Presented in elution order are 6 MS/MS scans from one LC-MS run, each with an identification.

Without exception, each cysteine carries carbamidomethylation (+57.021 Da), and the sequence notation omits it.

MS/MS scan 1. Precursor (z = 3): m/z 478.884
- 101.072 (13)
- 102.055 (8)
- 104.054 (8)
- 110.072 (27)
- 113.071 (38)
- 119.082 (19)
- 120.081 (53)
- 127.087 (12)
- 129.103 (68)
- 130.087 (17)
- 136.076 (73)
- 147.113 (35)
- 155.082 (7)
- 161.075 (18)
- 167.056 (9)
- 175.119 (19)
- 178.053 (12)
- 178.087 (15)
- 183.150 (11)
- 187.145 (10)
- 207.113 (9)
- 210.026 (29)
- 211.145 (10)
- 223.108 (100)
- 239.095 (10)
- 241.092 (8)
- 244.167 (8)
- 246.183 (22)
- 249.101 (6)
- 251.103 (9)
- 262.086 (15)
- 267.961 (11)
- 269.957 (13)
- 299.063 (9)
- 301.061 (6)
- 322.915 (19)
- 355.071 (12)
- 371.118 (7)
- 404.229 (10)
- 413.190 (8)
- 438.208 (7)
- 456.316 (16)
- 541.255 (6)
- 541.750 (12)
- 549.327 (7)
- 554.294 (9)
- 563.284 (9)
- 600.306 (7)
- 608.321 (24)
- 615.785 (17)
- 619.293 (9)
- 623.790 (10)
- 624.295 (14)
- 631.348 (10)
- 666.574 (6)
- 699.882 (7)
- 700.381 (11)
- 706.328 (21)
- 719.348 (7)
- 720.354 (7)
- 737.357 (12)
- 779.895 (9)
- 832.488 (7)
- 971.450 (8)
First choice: GMFQQHSMQGQR (confidence 90%)
Monoisotopic mass: 1433.6292 Da
Share of listed intensity explained: 22%
Measured neutral mass: 1433.630 Da
Explained peaks:
175.12,y1
619.29,y5
706.33,y6
971.45,y8
623.79,y10²⁺
413.19,y7-H2O²⁺
541.26,y9-H2O²⁺
541.75,y9-NH3²⁺
161.08,a2
101.07,Imm-Q
104.05,Imm-M
110.07,Imm-H
120.08,Imm-F
624.30,y10²⁺ iso1

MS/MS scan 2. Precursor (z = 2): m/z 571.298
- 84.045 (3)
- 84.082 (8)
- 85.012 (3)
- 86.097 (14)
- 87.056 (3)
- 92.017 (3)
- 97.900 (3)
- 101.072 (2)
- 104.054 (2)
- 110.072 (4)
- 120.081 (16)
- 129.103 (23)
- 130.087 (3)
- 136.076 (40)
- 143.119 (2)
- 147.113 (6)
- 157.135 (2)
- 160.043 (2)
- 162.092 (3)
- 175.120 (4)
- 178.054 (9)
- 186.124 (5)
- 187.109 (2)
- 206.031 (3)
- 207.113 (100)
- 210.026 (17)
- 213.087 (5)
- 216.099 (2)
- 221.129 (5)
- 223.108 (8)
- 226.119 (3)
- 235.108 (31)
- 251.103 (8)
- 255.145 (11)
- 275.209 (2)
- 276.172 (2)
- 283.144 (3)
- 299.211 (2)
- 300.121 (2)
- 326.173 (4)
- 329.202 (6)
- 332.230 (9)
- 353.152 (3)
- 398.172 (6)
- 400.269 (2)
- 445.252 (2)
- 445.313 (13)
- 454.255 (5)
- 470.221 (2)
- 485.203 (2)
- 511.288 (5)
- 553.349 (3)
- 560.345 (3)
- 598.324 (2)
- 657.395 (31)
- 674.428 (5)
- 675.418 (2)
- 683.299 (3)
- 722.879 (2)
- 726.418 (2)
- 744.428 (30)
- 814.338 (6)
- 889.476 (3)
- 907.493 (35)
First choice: SFYSPDIGKK (confidence 99%)
Monoisotopic mass: 1140.5815 Da
Share of listed intensity explained: 77%
Measured neutral mass: 1140.581 Da
Explained peaks:
147.11,y1
275.21,y2
332.23,y3
445.31,y4
560.35,y5
657.40,y6
329.20,y6²⁺
744.43,y7
907.49,y8
454.26,y8²⁺
235.11,b2
398.17,b3
485.20,b4
129.10,y1-H2O
130.09,y1-NH3
726.42,y7-H2O
889.48,y8-H2O
207.11,a2
186.12,internal-GK
213.09,internal-PD
223.11,internal-YS-CO
251.10,internal-YS
299.21,internal-IGK
300.12,internal-SPD
326.17,internal-PDI
511.29,internal-PDIGK
84.08,Imm-K-NH3
86.10,Imm-L/I
120.08,Imm-F
136.08,Imm-Y

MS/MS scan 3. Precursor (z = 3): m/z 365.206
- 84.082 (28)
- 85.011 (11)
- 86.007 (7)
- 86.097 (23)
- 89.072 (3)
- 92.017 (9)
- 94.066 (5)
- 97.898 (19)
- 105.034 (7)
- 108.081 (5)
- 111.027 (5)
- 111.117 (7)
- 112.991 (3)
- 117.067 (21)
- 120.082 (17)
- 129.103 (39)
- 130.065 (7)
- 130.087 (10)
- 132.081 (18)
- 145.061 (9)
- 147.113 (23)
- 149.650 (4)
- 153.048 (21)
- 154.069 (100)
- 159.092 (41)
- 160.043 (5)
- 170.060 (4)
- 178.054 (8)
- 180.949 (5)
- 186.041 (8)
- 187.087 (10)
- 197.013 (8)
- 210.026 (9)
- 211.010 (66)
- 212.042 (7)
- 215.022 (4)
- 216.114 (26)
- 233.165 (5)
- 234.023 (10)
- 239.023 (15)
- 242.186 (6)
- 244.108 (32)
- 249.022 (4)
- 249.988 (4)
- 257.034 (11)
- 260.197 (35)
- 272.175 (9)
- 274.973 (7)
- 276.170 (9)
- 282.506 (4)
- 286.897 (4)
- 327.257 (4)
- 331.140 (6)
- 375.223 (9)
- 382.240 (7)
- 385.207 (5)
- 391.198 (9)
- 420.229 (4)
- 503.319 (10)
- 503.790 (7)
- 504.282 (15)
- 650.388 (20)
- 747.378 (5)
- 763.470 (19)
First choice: SGWLFKDLK (confidence 99%)
Monoisotopic mass: 1092.5968 Da
Share of listed intensity explained: 40%
From protein: Lectin-like protein At1g53070 (At1g53070, Q9LNN2)
Measured neutral mass: 1092.596 Da
Explained peaks:
147.11,y1
260.20,y2
375.22,y3
503.32,y4
650.39,y5
763.47,y6
382.24,y6²⁺
503.79,y8²⁺
145.06,b2
331.14,b3
129.10,y1-H2O
130.09,y1-NH3
242.19,y2-H2O
117.07,a2
391.20,internal-FKD
504.28,internal-LFKD
84.08,Imm-K-NH3
86.10,Imm-L/I
120.08,Imm-F
159.09,Imm-W

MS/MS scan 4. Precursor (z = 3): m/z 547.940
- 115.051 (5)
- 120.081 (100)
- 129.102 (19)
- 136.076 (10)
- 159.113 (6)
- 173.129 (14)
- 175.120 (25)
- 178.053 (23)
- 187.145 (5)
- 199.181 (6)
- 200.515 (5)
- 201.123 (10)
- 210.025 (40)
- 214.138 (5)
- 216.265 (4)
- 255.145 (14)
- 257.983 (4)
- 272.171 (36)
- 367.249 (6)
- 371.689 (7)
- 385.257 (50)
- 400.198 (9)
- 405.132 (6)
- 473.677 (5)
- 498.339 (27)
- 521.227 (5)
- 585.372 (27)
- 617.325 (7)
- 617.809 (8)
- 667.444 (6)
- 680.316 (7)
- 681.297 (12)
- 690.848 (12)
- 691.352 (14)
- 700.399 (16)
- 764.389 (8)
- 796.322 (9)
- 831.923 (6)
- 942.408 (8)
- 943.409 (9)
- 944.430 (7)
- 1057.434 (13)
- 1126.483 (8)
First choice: GGFFRDFDDSLLPR (confidence 99%)
Monoisotopic mass: 1640.7947 Da
Share of listed intensity explained: 65%
Measured neutral mass: 1640.798 Da
Explained peaks:
175.12,y1
272.17,y2
385.26,y3
498.34,y4
585.37,y5
700.40,y6
617.33,y10²⁺
690.85,y11²⁺
764.39,y12²⁺
115.05,b2
680.32,b6
942.41,b8
1057.43,b9
255.15,y2-NH3
173.13,internal-SL-CO
201.12,internal-SL
120.08,Imm-F
691.35,y11²⁺ iso1
943.41,b8 iso1

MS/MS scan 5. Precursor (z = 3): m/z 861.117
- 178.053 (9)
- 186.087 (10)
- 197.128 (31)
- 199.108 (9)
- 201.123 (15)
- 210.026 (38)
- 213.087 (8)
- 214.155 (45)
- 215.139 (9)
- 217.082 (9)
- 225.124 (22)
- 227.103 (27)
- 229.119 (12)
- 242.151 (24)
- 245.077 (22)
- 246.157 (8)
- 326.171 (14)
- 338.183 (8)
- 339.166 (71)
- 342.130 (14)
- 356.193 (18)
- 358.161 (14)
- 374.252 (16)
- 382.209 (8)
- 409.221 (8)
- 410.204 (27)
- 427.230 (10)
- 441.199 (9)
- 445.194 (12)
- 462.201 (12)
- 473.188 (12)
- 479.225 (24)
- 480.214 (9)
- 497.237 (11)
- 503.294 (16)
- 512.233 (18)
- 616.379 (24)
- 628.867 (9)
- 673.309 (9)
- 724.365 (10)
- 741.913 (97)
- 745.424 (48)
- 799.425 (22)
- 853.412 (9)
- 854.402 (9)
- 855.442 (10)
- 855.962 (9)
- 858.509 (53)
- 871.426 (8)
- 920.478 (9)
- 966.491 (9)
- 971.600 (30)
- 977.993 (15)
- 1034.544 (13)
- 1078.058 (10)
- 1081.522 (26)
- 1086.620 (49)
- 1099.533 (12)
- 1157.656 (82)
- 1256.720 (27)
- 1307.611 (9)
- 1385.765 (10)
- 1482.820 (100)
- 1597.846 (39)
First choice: QLNASLDEIDPEVADIIELEKAR (confidence 99%)
Monoisotopic mass: 2580.3283 Da
Share of listed intensity explained: 89%
Measured neutral mass: 2580.329 Da
Explained peaks:
246.16,y2
374.25,y3
503.29,y4
616.38,y5
745.42,y6
858.51,y7
971.60,y8
1086.62,y9
1157.66,y10
1256.72,y11
628.87,y11²⁺
1385.77,y12
1482.82,y13
741.91,y13²⁺
1597.85,y14
799.43,y14²⁺
855.96,y15²⁺
920.48,y16²⁺
977.99,y17²⁺
1034.54,y18²⁺
1078.06,y19²⁺
242.15,b2
356.19,b3
427.23,b4
871.43,b8
1099.53,b10
225.12,b2-NH3
338.18,b3-H2O
339.17,b3-NH3
409.22,b4-H2O
410.20,b4-NH3
497.24,b5-NH3
724.37,b7-H2O
853.41,b8-H2O
854.40,b8-NH3
966.49,b9-H2O
1081.52,b10-H2O
1307.61,b12-H2O
214.16,a2
855.44,precursor-NH3³⁺
186.09,internal-NA
199.11,internal-PE-CO
201.12,internal-SL
213.09,internal-DP
217.08,internal-DE-CO
227.10,internal-PE
229.12,internal-LD
245.08,internal-DE
326.17,internal-IDP
342.13,internal-DPE
358.16,internal-LDE
441.20,internal-DPEV
445.19,internal-SLDE
473.19,internal-DEID
512.23,internal-PEVAD

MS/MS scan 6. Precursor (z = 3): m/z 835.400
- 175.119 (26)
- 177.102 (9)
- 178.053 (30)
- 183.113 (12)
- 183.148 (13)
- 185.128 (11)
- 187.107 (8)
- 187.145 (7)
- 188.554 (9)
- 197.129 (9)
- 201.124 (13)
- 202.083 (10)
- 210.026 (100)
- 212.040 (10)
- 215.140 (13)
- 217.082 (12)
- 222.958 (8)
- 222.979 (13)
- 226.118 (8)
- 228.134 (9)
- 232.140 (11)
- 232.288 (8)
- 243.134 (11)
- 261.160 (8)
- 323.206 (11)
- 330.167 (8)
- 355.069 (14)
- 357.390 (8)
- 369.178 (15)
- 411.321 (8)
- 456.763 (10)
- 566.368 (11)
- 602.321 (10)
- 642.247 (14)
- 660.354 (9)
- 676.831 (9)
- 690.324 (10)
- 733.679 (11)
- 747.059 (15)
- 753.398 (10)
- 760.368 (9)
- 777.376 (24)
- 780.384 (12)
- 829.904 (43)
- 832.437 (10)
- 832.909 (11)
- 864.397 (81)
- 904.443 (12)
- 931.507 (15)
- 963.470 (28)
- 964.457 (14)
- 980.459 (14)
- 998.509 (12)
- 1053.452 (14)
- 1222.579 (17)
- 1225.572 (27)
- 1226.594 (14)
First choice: NSDPNNPQSVLLDFVSSCQNLR (confidence 90%)
Monoisotopic mass: 2503.1762 Da
Share of listed intensity explained: 26%
Measured neutral mass: 2503.178 Da
Explained peaks:
175.12,y1
690.32,y5
777.38,y6
864.40,y7
963.47,y8
1225.57,y10
202.08,b2
642.25,b6
1053.45,b10

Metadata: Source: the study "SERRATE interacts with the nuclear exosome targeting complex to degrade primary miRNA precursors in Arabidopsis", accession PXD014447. The sample was prepared from Arabidopsis thaliana. Digestion was done with trypsin. Note that the instrument was Q Exactive.